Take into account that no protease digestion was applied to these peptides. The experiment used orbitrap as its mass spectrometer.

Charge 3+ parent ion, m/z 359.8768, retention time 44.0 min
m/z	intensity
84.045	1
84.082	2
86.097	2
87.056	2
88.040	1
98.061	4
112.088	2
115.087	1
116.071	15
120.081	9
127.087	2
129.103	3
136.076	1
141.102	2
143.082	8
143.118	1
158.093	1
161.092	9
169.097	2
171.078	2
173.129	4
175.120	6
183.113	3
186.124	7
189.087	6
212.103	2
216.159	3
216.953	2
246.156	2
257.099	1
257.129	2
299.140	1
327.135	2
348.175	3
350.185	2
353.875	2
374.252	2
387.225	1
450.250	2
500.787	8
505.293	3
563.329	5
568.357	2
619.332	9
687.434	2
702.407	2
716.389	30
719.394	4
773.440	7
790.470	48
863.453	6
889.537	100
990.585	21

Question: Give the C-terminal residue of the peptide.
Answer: Residue: arginine (R).

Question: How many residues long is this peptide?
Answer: It contains 9 residues.

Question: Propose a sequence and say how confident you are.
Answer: STVARIQFR [99%]

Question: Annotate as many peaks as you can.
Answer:
- 84.045: immonium Q-NH3
- 86.097: immonium L/I
- 112.088: immonium R-NH3
- 120.081: immonium F
- 158.093: y1-NH3
- 161.092: a2
- 171.078: b2-H2O
- 175.120: y1
- 189.087: b2
- 353.875: precursor-H2O^3
- 387.225: y6-NH3^2
- 450.250: y3
- 563.329: y4
- 702.407: y5-NH3
- 773.440: y6-NH3
- 790.470: y6
- 889.537: y7
- 990.585: y8
Probably co-isolated: NVFPNMKAR [z=3] - y2 246.156, y3 374.252, y4 505.293, y5 619.332, y6 716.389, y7 863.453